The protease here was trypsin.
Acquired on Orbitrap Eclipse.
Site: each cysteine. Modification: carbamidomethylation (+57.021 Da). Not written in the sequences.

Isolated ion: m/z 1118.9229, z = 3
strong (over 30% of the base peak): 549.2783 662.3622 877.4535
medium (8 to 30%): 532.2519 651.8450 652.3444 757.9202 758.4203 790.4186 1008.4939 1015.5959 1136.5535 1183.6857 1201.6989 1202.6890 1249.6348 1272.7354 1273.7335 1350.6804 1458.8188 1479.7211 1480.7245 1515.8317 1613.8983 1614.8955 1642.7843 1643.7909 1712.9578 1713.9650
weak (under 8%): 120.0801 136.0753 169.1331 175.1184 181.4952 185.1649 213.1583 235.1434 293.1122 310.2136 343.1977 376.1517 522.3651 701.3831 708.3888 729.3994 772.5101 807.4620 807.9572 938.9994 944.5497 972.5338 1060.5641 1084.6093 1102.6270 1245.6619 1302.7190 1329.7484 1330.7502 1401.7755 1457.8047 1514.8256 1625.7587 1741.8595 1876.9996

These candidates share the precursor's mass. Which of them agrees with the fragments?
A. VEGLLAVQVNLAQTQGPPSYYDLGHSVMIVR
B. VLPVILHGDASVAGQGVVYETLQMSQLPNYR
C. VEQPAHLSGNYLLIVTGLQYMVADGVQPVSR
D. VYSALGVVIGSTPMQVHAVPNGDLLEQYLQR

Choice B, VLPVILHGDASVAGQGVVYETLQMSQLPNYR. Matched ions (b and y): 1 for A, 29 for B, 3 for C and 1 for D.

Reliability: 99%
Peak assignments: 136.0753 -> imm. Y; 175.1184 -> y(1)+; 185.1649 -> a(2)+; 213.1583 -> b(2)+; 293.1122 -> int. YE; 310.2136 -> b(3)+; 343.1977 -> int. TLQ; 522.3651 -> b(5)+; 532.2519 -> y(4)-NH3+; 549.2783 -> y(4)+; 662.3622 -> y(5)+; 729.3994 -> b(15)++; 757.9202 -> b(16)++; 772.5101 -> b(7)+; 790.4186 -> y(6)+; 807.4620 -> b(17)++; 877.4535 -> y(7)+; 944.5497 -> b(9)+; 1008.4939 -> y(8)+; 1015.5959 -> b(10)+; 1084.6093 -> b(11)-H2O+; 1102.6270 -> b(11)+; 1136.5535 -> y(9)+; 1183.6857 -> b(12)-H2O+; 1201.6989 -> b(12)+; 1249.6348 -> y(10)+; 1272.7354 -> b(13)+; 1273.7335 -> b(13)+ isotope; 1329.7484 -> b(14)+; 1330.7502 -> b(14)+ isotope; 1350.6804 -> y(11)+; 1457.8047 -> b(15)+; 1458.8188 -> b(15)+ isotope; 1479.7211 -> y(12)+; 1480.7245 -> y(12)+ isotope; 1514.8256 -> b(16)+; 1515.8317 -> b(16)+ isotope; 1613.8983 -> b(17)+; 1614.8955 -> b(17)+ isotope; 1625.7587 -> y(13)-NH3+; 1642.7843 -> y(13)+; 1643.7909 -> y(13)+ isotope; 1712.9578 -> b(18)+; 1713.9650 -> b(18)+ isotope; 1741.8595 -> y(14)+